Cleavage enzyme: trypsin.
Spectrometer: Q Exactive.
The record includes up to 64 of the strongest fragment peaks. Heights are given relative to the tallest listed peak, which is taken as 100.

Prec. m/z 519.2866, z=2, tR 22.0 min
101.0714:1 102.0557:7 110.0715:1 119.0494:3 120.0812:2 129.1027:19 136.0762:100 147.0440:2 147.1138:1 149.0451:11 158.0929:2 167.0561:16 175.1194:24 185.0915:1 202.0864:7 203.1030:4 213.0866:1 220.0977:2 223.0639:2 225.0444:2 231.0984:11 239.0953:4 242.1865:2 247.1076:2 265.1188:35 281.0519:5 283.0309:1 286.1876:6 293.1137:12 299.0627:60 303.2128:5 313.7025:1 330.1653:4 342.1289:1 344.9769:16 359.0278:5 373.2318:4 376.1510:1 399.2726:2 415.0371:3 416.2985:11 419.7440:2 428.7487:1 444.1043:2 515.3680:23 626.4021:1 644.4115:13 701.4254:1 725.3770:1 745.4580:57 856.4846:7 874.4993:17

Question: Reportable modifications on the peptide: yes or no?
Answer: The answer is no.

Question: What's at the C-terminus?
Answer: Arginine, written R.

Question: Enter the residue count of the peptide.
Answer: 8 residues.

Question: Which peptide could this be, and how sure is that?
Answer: YETEVIKR
Match probability: 0.99

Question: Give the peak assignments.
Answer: {"y1 +R": 175.1194, "y2 +K": 303.2128, "y3 +I": 416.2985, "y4 +V": 515.3680, "y5 +E": 644.4115, "y6 +T": 745.4580, "y6++": 373.2318, "y7 +E": 874.4993, "b2 +YE": 293.1137, "y1-NH3": 158.0929, "y2-NH3": 286.1876, "y3-NH3": 399.2726, "y5-H2O": 626.4021, "y5-H2O++": 313.7025, "y7-H2O": 856.4846, "y7-H2O++": 428.7487, "b3-H2O": 376.1510, "a2": 265.1188, "int. ET-CO": 203.1030, "int. ET-H2O": 213.0866, "int. ET": 231.0984, "int. IK": 242.1865, "int. TEV": 330.1653, "E immonium": 102.0557, "Y immonium": 136.0762}

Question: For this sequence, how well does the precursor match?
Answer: The theoretical m/z is 519.2849, which gives an error of +3.2 ppm.

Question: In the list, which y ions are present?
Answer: y1, y2, y3, y4, y5, y6 and y7.

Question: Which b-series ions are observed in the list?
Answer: b2.